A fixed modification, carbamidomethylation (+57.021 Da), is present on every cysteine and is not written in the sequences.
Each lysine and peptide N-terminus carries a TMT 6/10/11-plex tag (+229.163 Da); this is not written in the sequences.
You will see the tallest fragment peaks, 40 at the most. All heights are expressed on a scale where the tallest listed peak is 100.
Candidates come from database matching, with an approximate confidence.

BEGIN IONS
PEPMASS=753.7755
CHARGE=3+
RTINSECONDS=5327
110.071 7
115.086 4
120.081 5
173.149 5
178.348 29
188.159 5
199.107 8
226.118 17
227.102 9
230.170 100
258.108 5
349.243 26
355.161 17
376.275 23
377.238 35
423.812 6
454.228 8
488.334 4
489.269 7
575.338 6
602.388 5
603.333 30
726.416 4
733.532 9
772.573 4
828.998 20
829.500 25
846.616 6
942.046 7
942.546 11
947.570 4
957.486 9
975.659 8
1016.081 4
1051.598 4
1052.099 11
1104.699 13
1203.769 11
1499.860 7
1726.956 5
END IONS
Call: FPEPQEVVEELKK
Reliability: almost certain, 99%
Mass error: -3.7 ppm
Share of listed intensity explained: 81%
Bonds covered: 9 of 12
Residues the ladder does not order: P2-E3, P4-E6
Ions assigned:
230.17 tag ion
377.24 b1
603.33 b3
349.24 a1
829.50 y10++ isotope
376.28 y1
829.00 y10++
355.16 EPQ internal
226.12 PQ internal
1104.70 y5
1203.77 y6
942.55 y12++ isotope
957.49 b6
733.53 y2
227.10 PE internal
199.11 PE-CO internal
975.66 y4
454.23 PQEV internal
942.05 y12++
575.34 a3
423.81 y3++
846.62 y3
602.39 y6++
258.11 QE internal
120.08 imm(F)
488.33 y4++

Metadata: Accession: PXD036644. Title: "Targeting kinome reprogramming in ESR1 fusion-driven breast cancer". The study's record names Homo sapiens and Mus musculus. Conditions of this sample: material: patient-derived xenograft tumor; clinical group: ER-positive breast cancer; fraction: 04. Digestion of the proteins employed trypsin. For these measurements the instrument was LTQ Orbitrap and fragmentation was done by HCD.